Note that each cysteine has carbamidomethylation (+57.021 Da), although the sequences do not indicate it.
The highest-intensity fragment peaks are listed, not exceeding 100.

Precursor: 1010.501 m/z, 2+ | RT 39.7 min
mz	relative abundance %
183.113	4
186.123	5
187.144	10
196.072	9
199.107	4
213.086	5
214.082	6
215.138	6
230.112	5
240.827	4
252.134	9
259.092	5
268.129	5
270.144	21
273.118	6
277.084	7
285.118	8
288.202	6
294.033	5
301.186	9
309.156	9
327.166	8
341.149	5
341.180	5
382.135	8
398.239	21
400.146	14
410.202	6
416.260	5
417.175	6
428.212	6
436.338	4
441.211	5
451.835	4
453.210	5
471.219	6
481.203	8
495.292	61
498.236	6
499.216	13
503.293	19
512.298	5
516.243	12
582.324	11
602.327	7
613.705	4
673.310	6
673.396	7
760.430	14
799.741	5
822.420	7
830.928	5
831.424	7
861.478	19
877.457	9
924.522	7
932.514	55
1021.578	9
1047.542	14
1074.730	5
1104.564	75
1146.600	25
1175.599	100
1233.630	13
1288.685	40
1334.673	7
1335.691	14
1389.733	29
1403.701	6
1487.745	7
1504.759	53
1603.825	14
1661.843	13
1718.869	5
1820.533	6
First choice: GSSANVDTLAGDATSGISQIR (secure)
Modifications: none
Formula: C81H138N26O34
Intensity explained: 56%
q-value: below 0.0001
Source protein: Pyrroloquinoline quinone-dependent pyranose dehydrogenase beta-propeller domain-containing protein (CTHT_0041120, G0SA61)
Neutral mass: 2018.987 Da
Order not shown by the fragments: G1-N5, G16-I17, I20-R21
Fragment matches:
y2 288.202
y3 416.260
y4 503.293
y6 673.396
y7 760.430
y8 861.478
y9 932.514
y10 1047.542
y11 1104.564
y12 1175.599
y13 1288.685
y14 1389.733
y15 1504.759
y16 1603.825
b5 417.175
b6 516.243
y15-NH3 1487.745
b3-H2O 214.082
b4-H2O 285.118
b5-NH3 400.146
b6-H2O 498.236
b6-NH3 499.216
TL-CO internal 187.144
TL internal 215.138
SAN internal 273.118
Probable co-eluting peptide: VTSAPTQTSPTAFFSPPPGK, 2+, precursor 1009.51. Ions: y3 301.186, y4 398.239, y5 495.292, y6 582.324

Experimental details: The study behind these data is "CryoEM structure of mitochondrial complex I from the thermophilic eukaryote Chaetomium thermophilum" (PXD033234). The sample is from Thermochaetoides thermophila. The sample: material: purified mitochondrial complex I. Proteins were cut into peptides with trypsin. Fragmentation was carried out by HCD, with Orbitrap Fusion Lumos as the instrument.